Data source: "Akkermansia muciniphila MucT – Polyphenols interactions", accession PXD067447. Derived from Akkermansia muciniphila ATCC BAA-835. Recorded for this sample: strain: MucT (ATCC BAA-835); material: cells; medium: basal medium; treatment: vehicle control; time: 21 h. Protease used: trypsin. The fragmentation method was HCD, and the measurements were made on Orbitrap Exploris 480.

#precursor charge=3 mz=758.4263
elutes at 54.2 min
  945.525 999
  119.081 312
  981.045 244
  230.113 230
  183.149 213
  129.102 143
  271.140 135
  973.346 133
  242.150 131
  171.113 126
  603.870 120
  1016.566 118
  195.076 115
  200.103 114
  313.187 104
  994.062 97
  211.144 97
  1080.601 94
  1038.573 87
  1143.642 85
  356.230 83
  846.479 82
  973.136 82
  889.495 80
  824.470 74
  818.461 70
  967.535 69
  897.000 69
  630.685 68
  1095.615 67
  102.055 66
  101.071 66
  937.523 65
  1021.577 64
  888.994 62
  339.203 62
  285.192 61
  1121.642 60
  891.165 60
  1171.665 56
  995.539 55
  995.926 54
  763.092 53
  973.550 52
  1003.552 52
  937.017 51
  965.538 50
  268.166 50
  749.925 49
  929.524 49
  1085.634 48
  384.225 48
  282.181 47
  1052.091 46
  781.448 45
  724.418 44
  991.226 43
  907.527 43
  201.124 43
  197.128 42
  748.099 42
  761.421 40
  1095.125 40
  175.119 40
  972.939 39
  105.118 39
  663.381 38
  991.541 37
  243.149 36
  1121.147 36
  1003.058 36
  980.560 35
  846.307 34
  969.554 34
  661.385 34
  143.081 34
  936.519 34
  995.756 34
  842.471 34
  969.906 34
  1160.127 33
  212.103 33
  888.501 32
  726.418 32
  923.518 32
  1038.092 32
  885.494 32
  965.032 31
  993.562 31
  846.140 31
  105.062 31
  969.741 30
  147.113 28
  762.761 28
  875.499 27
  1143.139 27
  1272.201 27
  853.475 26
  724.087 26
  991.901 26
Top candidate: LGAAAPTGLFWGTRTLLQMLR, probable, 90%
Error: +2.5 ppm
Share of listed intensity explained: 38%
Bonds covered: 9 of 20
Neutral mass: 2272.257 Da
Order not shown by the fragments: G8-L9, F10-L20
Interpreted peaks: imm. Q 101.07, b2 171.11, y1 175.12, internal GAA 200.10, b3 242.15, internal GAAA 271.14, a4 285.19, b4 313.19, a5 356.23, b5 384.23, y12^2 761.42, y14^2 846.48, y15^2 897.00, y16-18^2 936.52, y16-17^2 937.02, y16-17^2 M+1 937.52, y16^2 945.53, y17^2 981.05, y18^2 1016.57, y19^2 1052.09, y20^2 1080.60, y10-17 1171.67